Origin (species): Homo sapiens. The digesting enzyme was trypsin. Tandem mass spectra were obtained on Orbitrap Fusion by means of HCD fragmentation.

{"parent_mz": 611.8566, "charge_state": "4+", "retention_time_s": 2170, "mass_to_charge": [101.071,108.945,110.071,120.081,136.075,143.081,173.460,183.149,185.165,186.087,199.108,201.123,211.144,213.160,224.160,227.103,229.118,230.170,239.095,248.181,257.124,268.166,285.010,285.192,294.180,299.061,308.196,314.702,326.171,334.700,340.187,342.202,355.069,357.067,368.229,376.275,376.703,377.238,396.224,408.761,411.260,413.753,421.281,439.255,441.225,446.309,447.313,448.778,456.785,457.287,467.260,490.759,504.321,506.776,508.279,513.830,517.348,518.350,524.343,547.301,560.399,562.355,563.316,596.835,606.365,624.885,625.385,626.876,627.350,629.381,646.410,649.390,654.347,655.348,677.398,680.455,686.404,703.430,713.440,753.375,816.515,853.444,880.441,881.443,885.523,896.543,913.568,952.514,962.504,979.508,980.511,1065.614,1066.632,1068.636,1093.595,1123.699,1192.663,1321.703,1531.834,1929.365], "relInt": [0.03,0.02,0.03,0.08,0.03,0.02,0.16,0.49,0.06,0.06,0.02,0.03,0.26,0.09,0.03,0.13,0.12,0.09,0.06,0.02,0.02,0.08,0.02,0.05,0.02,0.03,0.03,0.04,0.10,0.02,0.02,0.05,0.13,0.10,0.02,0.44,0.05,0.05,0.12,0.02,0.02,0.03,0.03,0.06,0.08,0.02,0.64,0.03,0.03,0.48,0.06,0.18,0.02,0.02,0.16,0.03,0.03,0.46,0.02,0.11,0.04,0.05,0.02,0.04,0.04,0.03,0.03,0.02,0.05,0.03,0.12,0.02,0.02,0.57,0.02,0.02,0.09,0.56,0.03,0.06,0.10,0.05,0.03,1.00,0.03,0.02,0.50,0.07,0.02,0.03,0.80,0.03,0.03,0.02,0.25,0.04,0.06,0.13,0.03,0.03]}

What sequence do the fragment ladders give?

The 4+ precursor at m/z 611.8566 corresponds to a neutral mass of 2443.397 Da.

y ladder, starting at 19.018 for water plus a proton, read from the C-terminus:
y1 376.275: +357.257 = K(+229.16)
y2 447.313: +71.038 = A
y3 518.350: +71.037 = A
y4 646.410: +128.060 = Q
y5 703.430: +57.020 = G
y6 816.515: +113.085 = L/I
y7 913.568: +97.053 = P
y9 1123.699: +210.131 = a gap, perhaps L/I + P
Step from the final y ion to the whole peptide (MH+): 1320.71 = a stretch that the mass alone does not identify

b series, read from the N-terminus, beginning at a proton (1.007):
b1 377.238: +376.231 = F with the terminal +229.16
b2 508.279: +131.041 = M
b3 655.348: +147.069 = F
b5 881.443: +226.095 = a gap, perhaps E + P
b6 980.511: +99.068 = V
b7 1093.595: +113.084 = L/I
b8 1192.663: +99.068 = V
b9 1321.703: +129.040 = E
b11 1531.834: +210.131 = a gap, perhaps L/I + P

What the steps support is (tmt)-FMF{226.095}VLVE{210.131}PLGQAAK(tmt); they leave the rest open. Each L may be isoleucine.

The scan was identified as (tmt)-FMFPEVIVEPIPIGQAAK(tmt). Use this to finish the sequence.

PE weighs 226.095, for the gap of 226.095.
PI weighs 210.137, for the gap of 210.131.
Whole peptide: calculated 2443.395 Da, measured 2443.397.

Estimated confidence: 99%
Assignments: {"Imm-Q": 101.071, "Imm-F": 120.081, "internal AA": 143.081, "internal PI-CO": 183.149, "internal VI-CO": 185.165, "internal GQ": 186.087, "internal PE-CO": 199.108, "internal EV-CO": 201.123, "internal PI": 211.144, "internal VI": 213.160, "y2++": 224.160, "internal PE": 227.103, "internal EV": 229.118, "whole tag": 230.170, "internal GQA": 257.124, "internal PIG": 268.166, "internal PIP": 308.196, "internal PEV": 326.171, "internal EPI": 340.187, "internal EVI": 342.202, "y1": 376.275, "b1": 377.238, "internal PIGQ": 396.224, "y6++": 408.761, "internal PIPI": 421.281, "internal PEVI": 439.255, "y2": 447.313, "y7-NH3++": 448.778, "y7++": 457.287, "internal PIGQA": 467.260, "b2": 508.279, "y8++": 513.830, "y3": 518.350, "y9++": 562.355, "internal PIPIGQ": 606.365, "y10++": 626.876, "a3": 627.350, "y4-NH3": 629.381, "y4": 646.410, "b3": 655.348, "y5-NH3": 686.404, "y5": 703.430, "y6": 816.515, "a5": 853.444, "b5": 881.443, "y7-NH3": 896.543, "y7": 913.568, "a6": 952.514, "b6-H2O": 962.504, "b6": 980.511, "b7": 1093.595, "y9": 1123.699, "b8": 1192.663, "b9": 1321.703, "b11": 1531.834}